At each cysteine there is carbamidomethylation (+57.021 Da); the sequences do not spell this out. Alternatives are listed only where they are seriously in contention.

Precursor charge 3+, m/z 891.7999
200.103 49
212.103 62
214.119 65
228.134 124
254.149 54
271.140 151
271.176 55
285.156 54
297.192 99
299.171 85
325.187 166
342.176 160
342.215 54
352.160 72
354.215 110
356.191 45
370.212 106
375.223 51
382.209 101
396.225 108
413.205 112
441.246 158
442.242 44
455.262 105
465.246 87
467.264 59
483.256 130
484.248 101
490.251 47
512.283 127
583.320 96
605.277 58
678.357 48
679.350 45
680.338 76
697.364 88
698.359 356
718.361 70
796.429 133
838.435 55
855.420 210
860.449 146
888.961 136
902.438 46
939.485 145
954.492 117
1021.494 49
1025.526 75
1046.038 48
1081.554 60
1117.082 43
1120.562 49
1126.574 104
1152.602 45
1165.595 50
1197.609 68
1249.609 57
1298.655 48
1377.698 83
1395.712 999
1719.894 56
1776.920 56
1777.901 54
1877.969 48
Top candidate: VGAAAAAANVTGPGGIPTATAVHLDDVEK (0.99)
Mods: none | Theoretical neutral mass: 2672.3770 Da | Share of listed intensity explained: 75% | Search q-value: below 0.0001 | Source protein: Store-operated calcium entry-associated regulatory factor (Esi_0025_0068, D7FTF2) | Location: 162-190 | Protein's organism: Ectocarpus siliculosus | Order not fixed by the main ion series: V1-A3, P13-G15, V27-K29
Fragment assignments:
- y13, 1395.712
- y13²⁺, 698.359
- y7, 855.420
- int. PGGI, 325.187
- b6, 441.246
- int. GAAA, 271.140
- y17²⁺, 860.449
- y19²⁺, 939.485
- y18²⁺, 888.961
- b10, 796.429
- b7, 512.283
- b3, 228.134
- b12, 954.492
- b5, 370.212
- y10, 1126.574
- b8, 583.320
- b9, 697.364
- int. VHLD, 465.246
- b4, 299.171
- y13-H2O, 1377.698
- b9-NH3, 680.338
- y9, 1025.526
- y6, 718.361
- y11, 1197.609
- int. NV, 214.119
- int. GPG, 212.103
- y22²⁺, 1081.554
- y5, 605.277
- b21, 1719.894
- y18, 1776.920
- a4, 271.176
- a5, 342.215
- int. ANV, 285.156
- y3, 375.223
- b15, 1165.595
- int. GAA, 200.103
- y19, 1877.969
- y21²⁺, 1046.038
- y12, 1298.655
- y4, 490.251
- int. AANV, 356.191
- b9-H2O, 679.350
- y24²⁺, 1152.602
- y23²⁺, 1117.082

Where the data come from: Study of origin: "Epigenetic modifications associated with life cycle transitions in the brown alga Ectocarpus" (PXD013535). The sample was obtained from Ectocarpus siliculosus. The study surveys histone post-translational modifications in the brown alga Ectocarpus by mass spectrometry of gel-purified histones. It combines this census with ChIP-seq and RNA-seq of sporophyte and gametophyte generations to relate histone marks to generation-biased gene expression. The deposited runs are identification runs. Conditions of this sample: strain: Ec32; material: histones from isolated nuclei; extract: acid-extracted histones, SDS-PAGE gel band, protease digest. The digest was prepared with trypsin. Recorded with HCD fragmentation (instrument: Q Exactive HF-X).